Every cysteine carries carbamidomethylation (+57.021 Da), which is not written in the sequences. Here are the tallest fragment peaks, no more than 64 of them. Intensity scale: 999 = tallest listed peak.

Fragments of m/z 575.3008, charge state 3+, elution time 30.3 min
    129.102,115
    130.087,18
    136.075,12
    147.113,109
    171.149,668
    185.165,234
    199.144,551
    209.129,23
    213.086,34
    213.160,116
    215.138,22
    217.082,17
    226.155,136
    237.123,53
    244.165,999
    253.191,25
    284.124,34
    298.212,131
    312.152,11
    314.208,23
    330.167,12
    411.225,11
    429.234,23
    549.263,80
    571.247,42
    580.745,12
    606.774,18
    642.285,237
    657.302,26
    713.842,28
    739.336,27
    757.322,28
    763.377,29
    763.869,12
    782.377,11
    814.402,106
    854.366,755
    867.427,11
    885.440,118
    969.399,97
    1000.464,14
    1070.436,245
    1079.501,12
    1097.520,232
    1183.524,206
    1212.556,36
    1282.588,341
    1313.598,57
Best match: VVVITDPDAPSRDDPK [almost certain, 99%]
Modified residues: none | Molecular formula: C74H122N20O27 | Monoisotopic mass: 1722.8788 Da | Precursor mass error: +1.0 ppm | Intensity explained: 66% | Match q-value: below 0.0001 | Protein match: Uncharacterized protein (SMACR_03187, A0A8S9A2G1) | Residues: 120-135 | Taxon: Sordaria macrospora | Neutral mass: 1722.881 Da | Specificity: one end was not made by the enzyme | Order not fixed by the main ion series: P10-D14
Ion assignments: y(2) at 244.165, a(2) at 171.149, b(2) at 199.144, int. VI-CO at 185.165, y(10) at 1097.520, y(2)-H2O at 226.155, b(3) at 298.212, y(8) at 885.440, int. VI at 213.160, y(1)-H2O at 129.102, y(1) at 147.113, y(7) at 814.402, y(10)(2+) at 549.263, y(12) at 1313.598, int. PSRDD at 571.247, y(11) at 1212.556, int. PDA at 284.124, int. DP at 213.086, y(14)(2+) at 763.377, y(13)(2+) at 713.842, y(12)(2+) at 657.302, int. VITD at 429.234, int. VIT at 314.208, int. IT at 215.138, y(1)-NH3 at 130.087, y(11)(2+) at 606.774, int. TD at 217.082, y(9) at 1000.464, int. ITD at 330.167, y(10)-H2O at 1079.501, y(8)-H2O at 867.427

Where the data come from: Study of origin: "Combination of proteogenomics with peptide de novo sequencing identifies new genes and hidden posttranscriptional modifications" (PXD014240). Material from Sordaria macrospora was analysed. Digestion: trypsin.